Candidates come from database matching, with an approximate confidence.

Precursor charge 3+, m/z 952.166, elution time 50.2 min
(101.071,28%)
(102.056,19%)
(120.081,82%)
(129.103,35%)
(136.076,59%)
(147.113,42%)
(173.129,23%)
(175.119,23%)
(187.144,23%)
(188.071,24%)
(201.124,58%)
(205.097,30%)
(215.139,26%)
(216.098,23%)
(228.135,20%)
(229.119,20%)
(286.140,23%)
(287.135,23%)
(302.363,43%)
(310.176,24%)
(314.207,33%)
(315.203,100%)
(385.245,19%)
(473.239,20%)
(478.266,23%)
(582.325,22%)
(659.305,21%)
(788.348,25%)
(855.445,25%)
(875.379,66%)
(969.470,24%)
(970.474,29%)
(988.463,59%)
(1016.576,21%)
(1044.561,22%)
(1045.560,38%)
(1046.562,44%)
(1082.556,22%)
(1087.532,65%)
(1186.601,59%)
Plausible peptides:
#1 SLLANTIVNELGSEQVVVISEDAYYK [fairly high, 90%]
Chemical formula: C127H204N30O44 | Theoretical neutral mass: 2853.4648 Da | Bonds covered: 12 of 25 | Residues whose order the peaks leave open: S1-L2, N5-V16, D22-A23
Peaks accounted for: 875.38 -> y7, 1087.53 -> y9, 136.08 -> immonium Y, 1186.60 -> y10, 988.46 -> y8, 201.12 -> b2, 147.11 -> y1, 129.10 -> y1-H2O, 314.21 -> b3, 101.07 -> immonium Q, 215.14 -> internal TI, 788.35 -> y6, 310.18 -> y2, 173.13 -> a2, 187.14 -> internal TI-CO, 287.14 -> internal ANT, 216.10 -> internal NT, 582.33 -> b6-H2O, 659.31 -> y5, 228.14 -> internal QV, 473.24 -> y3, 102.06 -> immonium E, 385.25 -> b4

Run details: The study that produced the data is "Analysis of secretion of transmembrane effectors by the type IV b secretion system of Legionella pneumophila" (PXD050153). Sample organism: Legionella pneumophila. The enzyme used for digestion was trypsin. Tandem mass spectra were obtained on Q Exactive by means of HCD fragmentation.